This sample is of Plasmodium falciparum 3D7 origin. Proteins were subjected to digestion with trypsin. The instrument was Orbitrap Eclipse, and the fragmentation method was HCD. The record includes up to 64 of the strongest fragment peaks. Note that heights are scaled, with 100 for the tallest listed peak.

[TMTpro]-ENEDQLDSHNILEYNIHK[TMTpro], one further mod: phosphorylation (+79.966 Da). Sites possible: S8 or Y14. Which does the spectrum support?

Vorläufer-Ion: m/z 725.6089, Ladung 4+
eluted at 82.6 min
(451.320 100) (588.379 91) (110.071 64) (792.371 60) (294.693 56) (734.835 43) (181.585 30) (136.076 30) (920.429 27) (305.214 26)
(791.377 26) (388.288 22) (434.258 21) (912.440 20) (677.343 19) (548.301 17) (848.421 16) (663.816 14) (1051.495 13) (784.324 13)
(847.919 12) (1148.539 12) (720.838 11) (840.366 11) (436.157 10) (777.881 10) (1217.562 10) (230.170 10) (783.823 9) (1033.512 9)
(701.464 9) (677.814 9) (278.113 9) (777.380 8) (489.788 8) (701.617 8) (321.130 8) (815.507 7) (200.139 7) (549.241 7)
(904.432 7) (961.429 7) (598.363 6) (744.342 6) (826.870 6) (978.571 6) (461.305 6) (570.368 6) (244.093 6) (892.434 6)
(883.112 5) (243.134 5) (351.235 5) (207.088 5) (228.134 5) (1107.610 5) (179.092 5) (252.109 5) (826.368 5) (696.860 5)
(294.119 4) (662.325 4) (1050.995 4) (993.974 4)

It is on S8, making the peptide [TMTpro]-ENEDQLDS[Phospho]HNILEYNIHK[TMTpro]. Evidence: y5++ at 489.788, b10++ at 783.823 and b11++ at 840.366. Fits S8. Does not fit Y14.

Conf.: near certain
Fragment ions: Imm-H = 110.071 | Imm-Y = 136.076 | int. NI-CO = 200.139 | int. NI = 228.134 | int. LE = 243.134 | int. NE = 244.093 | int. HN = 252.109 | int. YN = 278.113 | y2++ = 294.693 | cleaved tag = 305.214 | y3++ = 351.235 | b1 = 434.258 | y1 = 451.320 | y5++ = 489.788 | b2 = 548.301 | y2-H2O = 570.368 | y2 = 588.379 | b3 = 677.343 | b9-H3PO4++ = 677.814 | y3 = 701.464 | b10-H3PO4++ = 734.835 | b10++ = 783.823 | b10++ M+1 = 784.324 | b11-H3PO4++ = 791.377 | b4 = 792.371 | y4 = 815.507 | b11++ = 840.366 | b12-H3PO4++ = 847.919 | b12-H3PO4++ M+1 = 848.421 | a5 = 892.434 | b13-H3PO4++ = 912.440 | b5 = 920.429 | b13++ = 961.429 | y5 = 978.571 | b14-H3PO4++ = 993.974 | b6 = 1033.512 | b15-H3PO4++ = 1050.995 | y6 = 1107.610 | b7 = 1148.539 | b8-H3PO4 = 1217.562